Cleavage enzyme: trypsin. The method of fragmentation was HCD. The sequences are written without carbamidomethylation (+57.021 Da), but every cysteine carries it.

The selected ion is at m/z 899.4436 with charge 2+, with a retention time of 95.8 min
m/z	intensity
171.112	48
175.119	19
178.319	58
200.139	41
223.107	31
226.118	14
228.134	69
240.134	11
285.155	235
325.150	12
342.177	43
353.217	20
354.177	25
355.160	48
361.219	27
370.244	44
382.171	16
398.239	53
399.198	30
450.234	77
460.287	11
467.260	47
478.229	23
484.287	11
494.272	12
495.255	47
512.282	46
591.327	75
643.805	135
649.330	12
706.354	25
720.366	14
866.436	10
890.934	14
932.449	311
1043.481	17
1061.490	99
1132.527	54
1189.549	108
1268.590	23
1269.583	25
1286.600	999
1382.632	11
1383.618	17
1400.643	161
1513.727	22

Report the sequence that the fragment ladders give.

A precursor at m/z 899.4436 with charge 2+ means a neutral mass of 1796.873 Da.

Reading from the C-terminal end, the y series starts at water plus a proton (19.018):
y1 175.119: +156.101 = R
y3 361.219: +186.100 = a gap consistent with S + V
y4 460.287: +99.068 = V
y5 591.327: +131.040 = M
y6 706.354: +115.027 = D
y8 932.449: +226.095 = a gap consistent with E + P
y9 1061.490: +129.041 = E
y10 1132.527: +71.037 = A
y11 1189.549: +57.022 = G
y12 1286.600: +97.051 = P
y13 1400.643: +114.043 = N
y14 1513.727: +113.084 = L/I
From the last y ion up to MH+: 284.15 = a gap consistent with Q + R

b ladder from the N-terminus, baseline proton = 1.007:
b2 171.112: +170.105 = a gap consistent with A + V, or G + L/I
b3 285.155: +114.043 = N
b4 398.239: +113.084 = L/I
b5 512.282: +114.043 = N
b? 866.436: +354.154 = residues left unassigned

These singly charged ions give only part of the sequence: (170.105 Da)NLNPGAE(226.095 Da)DMV(186.100 Da)R. Mass does not tell L from I, so L stands for either.

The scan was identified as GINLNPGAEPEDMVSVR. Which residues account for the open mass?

The gap of 170.105 is GI, calculated 170.106.
The gap of 226.095 is PE, calculated 226.095.
The gap of 186.100 is SV, calculated 186.100.
Its calculated mass is 1796.873 Da, and the precursor gives 1796.873.

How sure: 0.99
Fragment matches: 171.11 -> b2; 175.12 -> y1; 200.14 -> int IN-CO; 226.12 -> int PGA; 228.13 -> int IN; 285.16 -> b3; 342.18 -> int NLN; 355.16 -> int PGAE; 361.22 -> y3; 370.24 -> a4; 398.24 -> b4; 460.29 -> y4; 484.29 -> a5; 494.27 -> b5-H2O; 495.26 -> b5-NH3; 512.28 -> b5; 591.33 -> y5; 643.81 -> y12^2+; 649.33 -> b7-NH3; 706.35 -> y6; 720.37 -> b8-NH3; 866.44 -> b9; 890.93 -> precursor-NH3^2+; 932.45 -> y8; 1043.48 -> y9-H2O; 1061.49 -> y9; 1132.53 -> y10; 1189.55 -> y11; 1268.59 -> y12-H2O; 1269.58 -> y12-NH3; 1286.60 -> y12; 1382.63 -> y13-H2O; 1383.62 -> y13-NH3; 1400.64 -> y13; 1513.73 -> y14